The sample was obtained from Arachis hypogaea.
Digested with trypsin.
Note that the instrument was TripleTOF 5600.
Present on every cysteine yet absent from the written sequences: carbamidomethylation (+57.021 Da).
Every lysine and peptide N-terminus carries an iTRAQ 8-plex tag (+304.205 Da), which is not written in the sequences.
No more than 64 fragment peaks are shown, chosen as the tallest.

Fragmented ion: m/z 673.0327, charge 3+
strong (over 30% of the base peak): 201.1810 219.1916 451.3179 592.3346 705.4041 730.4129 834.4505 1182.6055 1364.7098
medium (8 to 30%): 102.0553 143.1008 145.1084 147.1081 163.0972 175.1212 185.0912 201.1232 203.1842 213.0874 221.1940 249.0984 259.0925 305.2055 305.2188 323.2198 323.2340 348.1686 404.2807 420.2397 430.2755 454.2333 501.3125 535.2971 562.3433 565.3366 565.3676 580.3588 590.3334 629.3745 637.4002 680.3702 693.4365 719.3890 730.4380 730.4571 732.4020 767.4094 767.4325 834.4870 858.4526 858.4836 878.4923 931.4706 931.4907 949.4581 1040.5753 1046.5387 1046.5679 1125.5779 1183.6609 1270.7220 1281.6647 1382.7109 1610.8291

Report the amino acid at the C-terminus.
Arginine (R)

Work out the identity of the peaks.
175.1212 = y1 +R, 430.2755 = y4 +ALA, 501.3125 = y5 +A, 629.3745 = y6 +Q, 730.4129 = y7 +T, 858.4836 = y8 +Q, 1183.6609 = y11 +PDL, 535.2971 = b2 +TE, 592.3346 = b3 +G, 705.4041 = b4 +I, 834.4505 = b5 +E, 931.4907 = b6 +P, 1046.5387 = b7 +D, 102.0553 = imm(E)

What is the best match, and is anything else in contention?
  TEGIEPDLQTQAALAR, almost certain

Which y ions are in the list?
y1, y4, y5, y6, y7, y8 and y11.

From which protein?
Pentacotripeptide-repeat region of PRORP domain-containing protein (Ahy_A02g007817, A0A445EDI2), residues 502 to 517 (other genes whose proteins hold it: 1).